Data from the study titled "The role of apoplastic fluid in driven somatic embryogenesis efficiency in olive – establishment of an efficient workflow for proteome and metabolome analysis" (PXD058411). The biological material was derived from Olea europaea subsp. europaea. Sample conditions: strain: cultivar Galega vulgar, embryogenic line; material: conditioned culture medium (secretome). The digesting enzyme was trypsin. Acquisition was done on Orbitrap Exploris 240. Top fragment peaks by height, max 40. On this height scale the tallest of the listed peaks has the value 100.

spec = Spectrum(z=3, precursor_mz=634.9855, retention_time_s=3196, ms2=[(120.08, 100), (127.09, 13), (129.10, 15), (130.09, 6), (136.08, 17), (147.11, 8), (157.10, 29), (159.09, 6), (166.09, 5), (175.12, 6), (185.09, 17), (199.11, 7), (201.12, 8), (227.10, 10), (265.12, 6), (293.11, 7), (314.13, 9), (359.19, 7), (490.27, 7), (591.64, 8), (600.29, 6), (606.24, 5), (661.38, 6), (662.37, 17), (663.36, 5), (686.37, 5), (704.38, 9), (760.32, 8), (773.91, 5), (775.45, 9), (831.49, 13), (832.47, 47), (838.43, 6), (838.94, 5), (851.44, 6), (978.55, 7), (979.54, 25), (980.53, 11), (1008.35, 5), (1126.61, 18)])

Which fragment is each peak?
y1	147.11
y3	359.19
y5	662.37
y6	775.45
y7	832.47
y8	979.54
y8^2	490.27
y9	1126.61
b2	185.09
b3	314.13
b5	606.24
y1-18	129.10
y1-17	130.09
b6-17	760.32
a2	157.10
PE-28 internal	199.11
PE internal	227.10
EY-28 internal	265.12
EY internal	293.11
immonium F	120.08
immonium Y	136.08

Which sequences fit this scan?
SPEYEK(+43.01)FFGLFRPDK, probability 0.85

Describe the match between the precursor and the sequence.
The theoretical m/z is 634.9843, which gives an error of +1.8 ppm.

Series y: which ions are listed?
y1, y3, y5, y6, y7, y8 and y9.

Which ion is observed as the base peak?
The identity of the m/z 120.08 peak is immonium F: the immonium ion of phenylalanine.